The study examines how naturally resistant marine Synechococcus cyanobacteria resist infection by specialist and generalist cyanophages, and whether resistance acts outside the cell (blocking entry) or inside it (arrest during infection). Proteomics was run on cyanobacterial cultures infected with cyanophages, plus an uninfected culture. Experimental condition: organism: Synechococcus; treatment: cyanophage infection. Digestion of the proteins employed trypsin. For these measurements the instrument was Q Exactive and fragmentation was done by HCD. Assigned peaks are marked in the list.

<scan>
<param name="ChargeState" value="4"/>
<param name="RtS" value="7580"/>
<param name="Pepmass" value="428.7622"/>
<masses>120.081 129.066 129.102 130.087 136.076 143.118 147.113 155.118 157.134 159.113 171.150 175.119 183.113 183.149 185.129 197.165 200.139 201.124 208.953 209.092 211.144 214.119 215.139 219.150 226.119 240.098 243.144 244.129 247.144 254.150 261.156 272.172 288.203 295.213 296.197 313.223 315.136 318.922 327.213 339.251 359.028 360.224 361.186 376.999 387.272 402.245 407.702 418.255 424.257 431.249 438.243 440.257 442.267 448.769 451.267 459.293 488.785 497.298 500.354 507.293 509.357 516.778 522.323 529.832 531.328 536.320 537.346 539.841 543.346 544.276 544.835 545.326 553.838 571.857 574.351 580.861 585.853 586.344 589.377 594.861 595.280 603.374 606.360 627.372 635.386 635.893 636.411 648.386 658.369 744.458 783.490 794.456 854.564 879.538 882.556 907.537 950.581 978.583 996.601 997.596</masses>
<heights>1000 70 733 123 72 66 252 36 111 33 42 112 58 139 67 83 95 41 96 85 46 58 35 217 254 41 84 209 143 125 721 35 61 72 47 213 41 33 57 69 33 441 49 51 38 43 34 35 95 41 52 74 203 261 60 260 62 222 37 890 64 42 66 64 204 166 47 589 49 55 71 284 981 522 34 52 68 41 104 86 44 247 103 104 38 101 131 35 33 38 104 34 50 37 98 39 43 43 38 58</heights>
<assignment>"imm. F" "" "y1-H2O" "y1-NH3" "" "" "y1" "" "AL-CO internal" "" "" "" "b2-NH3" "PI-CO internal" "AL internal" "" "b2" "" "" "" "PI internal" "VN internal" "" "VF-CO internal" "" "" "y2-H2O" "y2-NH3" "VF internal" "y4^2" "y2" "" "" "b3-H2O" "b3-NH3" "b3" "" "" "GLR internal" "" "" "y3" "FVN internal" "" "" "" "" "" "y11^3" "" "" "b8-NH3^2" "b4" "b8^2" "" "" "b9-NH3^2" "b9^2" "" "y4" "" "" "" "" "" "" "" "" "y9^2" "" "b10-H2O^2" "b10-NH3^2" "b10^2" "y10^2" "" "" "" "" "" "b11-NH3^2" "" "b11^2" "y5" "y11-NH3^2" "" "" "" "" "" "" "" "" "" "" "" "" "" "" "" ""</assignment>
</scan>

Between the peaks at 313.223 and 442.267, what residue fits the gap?
A difference of 129.044 is observed; it matches glutamate (E), residue mass 129.043.

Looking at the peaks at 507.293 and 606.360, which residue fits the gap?
Peak-to-peak difference 99.067; matches valine (V), residue mass 99.068.

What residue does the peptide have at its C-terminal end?
It is lysine (K).

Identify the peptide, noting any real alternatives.
KALEQGLRPIVFVNK (0.99)

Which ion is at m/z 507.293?
That's y4 at m/z 507.293, in other words the last 4 residues (FVNK), charge 1+.

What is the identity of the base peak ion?
m/z 120.081 is assigned as imm. F, that is, the immonium ion of phenylalanine.

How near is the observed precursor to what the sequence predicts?
The error is +3.0 ppm relative to the theoretical m/z of 428.7609.